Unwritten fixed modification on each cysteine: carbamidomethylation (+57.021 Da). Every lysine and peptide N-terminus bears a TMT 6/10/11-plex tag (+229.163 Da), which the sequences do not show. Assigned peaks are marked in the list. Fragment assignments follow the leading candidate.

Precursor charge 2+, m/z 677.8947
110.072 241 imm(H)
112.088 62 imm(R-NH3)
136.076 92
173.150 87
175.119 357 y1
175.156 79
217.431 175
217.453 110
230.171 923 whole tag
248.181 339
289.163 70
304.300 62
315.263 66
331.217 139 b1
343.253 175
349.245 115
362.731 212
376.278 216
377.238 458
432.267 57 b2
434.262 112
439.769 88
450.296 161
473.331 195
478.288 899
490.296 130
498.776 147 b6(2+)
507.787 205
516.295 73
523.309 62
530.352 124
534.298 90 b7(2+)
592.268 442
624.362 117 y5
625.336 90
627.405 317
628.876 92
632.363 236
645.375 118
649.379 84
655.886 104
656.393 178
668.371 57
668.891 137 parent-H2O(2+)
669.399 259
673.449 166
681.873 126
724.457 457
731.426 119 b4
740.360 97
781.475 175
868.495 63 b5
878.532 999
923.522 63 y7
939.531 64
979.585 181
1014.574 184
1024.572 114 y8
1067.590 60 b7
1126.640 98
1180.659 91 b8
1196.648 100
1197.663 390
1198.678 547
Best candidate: TTWLHQALR
Confidence: 90%
Mods: only the fixed ones
Formula: C59[13C]4H100N17[15N]O15
Calculated mass: 1353.7720 Da
Precursor mass error: +2.1 ppm
Explained intensity: 22%
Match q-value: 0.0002
Protein match: C-terminal-binding protein 1 (Ctbp1, Q9Z2F5)
Species: Rattus norvegicus
Order not fixed by the main ion series: W3-L4
Further peaks fit a co-eluting peptide: FTPGPPGPK (2+, m/z 678.41): y1 376.278, y2 473.331, b2 478.288, y3 530.352, y4 627.405, b4 632.363, y5 724.457, y6 781.475, y7 878.532, y8 979.585

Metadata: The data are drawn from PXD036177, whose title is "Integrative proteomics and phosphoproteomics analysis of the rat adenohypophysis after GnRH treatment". The origin of the sample is Rattus norvegicus. Sample details: material: adenohypophysis; multiplexed conditions: negative control and GnRH (gonadorelin) treated. Proteolysis was carried out with trypsin. Recorded with HCD fragmentation (instrument: Q Exactive HF).